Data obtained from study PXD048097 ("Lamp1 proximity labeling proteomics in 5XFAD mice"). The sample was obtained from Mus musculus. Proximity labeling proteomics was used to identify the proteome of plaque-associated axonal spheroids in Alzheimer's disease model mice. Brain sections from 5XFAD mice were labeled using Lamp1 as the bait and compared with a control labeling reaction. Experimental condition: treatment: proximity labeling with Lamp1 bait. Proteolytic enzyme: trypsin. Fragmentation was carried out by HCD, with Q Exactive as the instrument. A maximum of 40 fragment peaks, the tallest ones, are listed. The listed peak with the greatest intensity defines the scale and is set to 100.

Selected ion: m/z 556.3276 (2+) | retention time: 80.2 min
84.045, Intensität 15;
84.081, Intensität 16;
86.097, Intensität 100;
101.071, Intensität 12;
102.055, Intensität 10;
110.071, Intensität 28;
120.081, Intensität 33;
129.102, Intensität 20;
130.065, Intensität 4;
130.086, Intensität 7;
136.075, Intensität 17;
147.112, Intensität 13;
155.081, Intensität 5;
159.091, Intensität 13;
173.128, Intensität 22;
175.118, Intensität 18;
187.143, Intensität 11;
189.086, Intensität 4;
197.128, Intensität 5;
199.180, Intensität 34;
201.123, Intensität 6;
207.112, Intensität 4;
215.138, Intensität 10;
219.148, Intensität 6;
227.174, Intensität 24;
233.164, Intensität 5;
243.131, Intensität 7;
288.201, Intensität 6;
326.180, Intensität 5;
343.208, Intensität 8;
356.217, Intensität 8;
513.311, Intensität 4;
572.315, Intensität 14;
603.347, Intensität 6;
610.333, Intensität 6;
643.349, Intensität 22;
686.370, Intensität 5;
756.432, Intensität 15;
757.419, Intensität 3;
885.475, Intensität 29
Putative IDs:
* LLELATQPAR	0.99
PTMs: none
Chemical formula: C49H86N14O15
Calculated monoisotopic mass: 1110.6397 Da
Precursor mass error: +0.8 ppm
Explained intensity: 57%
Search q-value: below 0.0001
Protein's organism: Mus musculus
Ions assigned: {"y1": 175.118, "y3": 343.208, "y5": 572.315, "y6": 643.349, "y7": 756.432, "y8": 885.475, "b2": 227.174, "b3": 356.217, "y3-17": 326.180, "a2": 199.180, "internal LE-28": 215.138, "internal LE": 243.131, "Imm-E-18": 84.045, "Imm-L/I": 86.097, "Imm-Q": 101.071, "Imm-E": 102.055}